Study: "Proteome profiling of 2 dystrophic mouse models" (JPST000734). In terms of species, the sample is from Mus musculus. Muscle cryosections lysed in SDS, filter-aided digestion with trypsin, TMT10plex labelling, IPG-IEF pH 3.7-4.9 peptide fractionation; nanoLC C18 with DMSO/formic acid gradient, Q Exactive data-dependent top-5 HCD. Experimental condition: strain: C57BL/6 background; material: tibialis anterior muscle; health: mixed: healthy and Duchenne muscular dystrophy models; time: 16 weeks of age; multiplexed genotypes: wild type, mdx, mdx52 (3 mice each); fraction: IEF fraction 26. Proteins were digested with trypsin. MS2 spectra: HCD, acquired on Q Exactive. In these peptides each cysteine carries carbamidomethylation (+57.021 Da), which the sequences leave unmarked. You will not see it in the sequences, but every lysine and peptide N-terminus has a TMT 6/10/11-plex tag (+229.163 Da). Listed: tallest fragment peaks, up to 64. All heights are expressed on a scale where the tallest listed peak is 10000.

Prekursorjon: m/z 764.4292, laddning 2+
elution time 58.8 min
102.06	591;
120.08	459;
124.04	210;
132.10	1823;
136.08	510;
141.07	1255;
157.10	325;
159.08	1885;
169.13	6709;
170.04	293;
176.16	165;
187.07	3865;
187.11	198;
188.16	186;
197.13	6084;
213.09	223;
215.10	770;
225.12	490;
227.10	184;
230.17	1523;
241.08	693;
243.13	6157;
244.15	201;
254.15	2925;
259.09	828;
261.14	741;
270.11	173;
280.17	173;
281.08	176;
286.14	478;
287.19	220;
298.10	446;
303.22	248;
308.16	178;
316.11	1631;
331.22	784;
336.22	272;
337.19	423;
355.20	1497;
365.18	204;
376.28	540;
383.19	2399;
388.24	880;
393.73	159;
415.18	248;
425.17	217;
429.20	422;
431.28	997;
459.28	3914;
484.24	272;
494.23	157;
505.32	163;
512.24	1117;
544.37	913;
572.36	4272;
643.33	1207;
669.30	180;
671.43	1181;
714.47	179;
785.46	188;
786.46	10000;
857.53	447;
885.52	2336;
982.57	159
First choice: TGAIVDVPVGEEL (prob. 99%)
Modified residues: only the fixed ones
Calculated monoisotopic mass: 1526.8395 Da
Bonds covered: 10 of 12
Protein: ATP synthase F(1) complex subunit alpha, mitochondrial (Atp5f1a, Q03265)
Protein's organism: Mus musculus
Order taken from the database: V9-E11
Interpreted peaks:
mz,ion
132.10,y1
261.14,y2
643.33,y6
331.22,b1
388.24,b2
459.28,b3
572.36,b4
671.43,b5
786.46,b6
885.52,b7
982.57,b8
243.13,y2-H2O
429.20,y4-H2O
303.22,a1
431.28,a3
544.37,a4
857.53,a7
157.10,internal-VG
159.08,internal-GE-CO
169.13,internal-VP-CO
187.07,internal-GE
187.11,internal-VD-CO
197.13,internal-VP
215.10,internal-VD
241.08,internal-EE-H2O
254.15,internal-PVG
259.09,internal-EE
286.14,internal-VGE
298.10,internal-GEE-H2O
316.11,internal-GEE
383.19,internal-PVGE
415.18,internal-VGEE
512.24,internal-PVGEE
102.06,E immonium
230.17,tag ion